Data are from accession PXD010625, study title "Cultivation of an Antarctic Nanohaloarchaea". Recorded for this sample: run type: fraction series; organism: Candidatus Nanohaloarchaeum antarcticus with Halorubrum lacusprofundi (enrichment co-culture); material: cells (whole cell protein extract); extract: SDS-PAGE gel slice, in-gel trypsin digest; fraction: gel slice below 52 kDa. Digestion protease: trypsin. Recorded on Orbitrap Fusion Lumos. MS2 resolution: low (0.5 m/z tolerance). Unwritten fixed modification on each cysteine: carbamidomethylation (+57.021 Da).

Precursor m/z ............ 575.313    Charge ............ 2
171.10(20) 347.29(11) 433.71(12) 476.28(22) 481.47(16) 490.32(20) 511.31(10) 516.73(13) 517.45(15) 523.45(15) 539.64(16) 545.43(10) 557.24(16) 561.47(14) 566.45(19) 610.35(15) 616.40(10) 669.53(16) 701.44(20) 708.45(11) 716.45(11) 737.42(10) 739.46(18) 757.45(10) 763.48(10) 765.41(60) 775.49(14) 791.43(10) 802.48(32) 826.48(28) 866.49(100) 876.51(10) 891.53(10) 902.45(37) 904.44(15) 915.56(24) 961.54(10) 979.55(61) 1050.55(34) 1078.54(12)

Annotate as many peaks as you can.
| m/z | ion |
|---|---|
| 866.49 | y8 |
| 979.55 | y9 |
| 765.41 | y7 |
| 1050.55 | y10 |
| 171.10 | b2 |
| 490.32 | y9^2 |
| 566.45 | p-18^2 |
| 481.47 | y9-18^2 |
| 561.47 | y5 |
| 775.49 | a8 |
| 433.71 | y8^2 |
| 347.29 | y3 |
| 708.45 | y6 |
| 961.54 | y9-18 |

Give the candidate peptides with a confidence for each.
VALTGM(ox)TIAEK
Reliability: 99%

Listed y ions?
y3, y5, y6, y7, y8, y9 and y10.

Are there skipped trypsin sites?
Missed sites: 0.

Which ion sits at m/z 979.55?
m/z 979.55 is due to y9, that is, the last 9 residues (LTGMTIAEK), charge 1+.